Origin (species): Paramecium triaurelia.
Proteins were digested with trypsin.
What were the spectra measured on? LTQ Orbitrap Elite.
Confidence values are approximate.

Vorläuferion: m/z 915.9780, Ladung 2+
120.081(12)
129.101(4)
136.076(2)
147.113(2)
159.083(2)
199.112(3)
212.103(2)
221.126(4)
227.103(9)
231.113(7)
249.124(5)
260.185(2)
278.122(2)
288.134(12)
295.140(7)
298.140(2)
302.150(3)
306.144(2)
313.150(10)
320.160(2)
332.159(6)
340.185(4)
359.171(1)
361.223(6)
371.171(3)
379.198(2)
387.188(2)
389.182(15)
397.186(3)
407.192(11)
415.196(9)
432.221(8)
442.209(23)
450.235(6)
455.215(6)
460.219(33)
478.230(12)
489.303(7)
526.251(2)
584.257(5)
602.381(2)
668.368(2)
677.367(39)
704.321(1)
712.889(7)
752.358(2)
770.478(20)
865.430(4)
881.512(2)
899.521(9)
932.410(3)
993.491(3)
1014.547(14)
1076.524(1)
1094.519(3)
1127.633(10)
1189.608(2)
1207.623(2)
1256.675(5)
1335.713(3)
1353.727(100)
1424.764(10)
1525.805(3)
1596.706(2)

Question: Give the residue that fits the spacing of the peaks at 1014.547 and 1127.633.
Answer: The gap is 113.086, which matches leucine or isoleucine (L/I), residue mass 113.084.

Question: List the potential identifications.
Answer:
* GTFTAPELDEPAIQTIK (firm)

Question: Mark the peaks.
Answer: 120.081 (immonium F) | 129.101 (y1-18) | 147.113 (y1) | 221.126 (int TF-28) | 227.103 (int PE) | 231.113 (int TF-18) | 249.124 (int TF) | 288.134 (b3-18) | 298.140 (int APE) | 302.150 (int FTA-18) | 306.144 (b3) | 320.160 (int FTA) | 340.185 (int PEL) | 379.198 (a4) | 389.182 (b4-18) | 407.192 (b4) | 450.235 (a5) | 455.215 (int PELD) | 460.219 (b5-18) | 478.230 (b5) | 489.303 (y4) | 584.257 (int PELDE) | 668.368 (y12-18^2+) | 677.367 (y12^2+) | 704.321 (b7) | 712.889 (y13^2+) | 770.478 (y7) | 881.512 (y8-18) | 899.521 (y8) | 1014.547 (y9) | 1127.633 (y10) | 1256.675 (y11) | 1335.713 (y12-18) | 1353.727 (y12) | 1424.764 (y13) | 1525.805 (y14)

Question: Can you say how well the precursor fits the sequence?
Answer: The error is +0.2 ppm, given a calculated m/z of 915.9778.

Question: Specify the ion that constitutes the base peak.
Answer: Identity of m/z 1353.727: y12 - the last 12 residues (PELDEPAIQTIK), charge 1+.

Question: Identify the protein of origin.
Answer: Uncharacterized protein (POCTA_138.1.T0120036, A0A8S1SJL5, Paramecium octaurelia), residues 6814 to 6830 (shared; other genes: 1).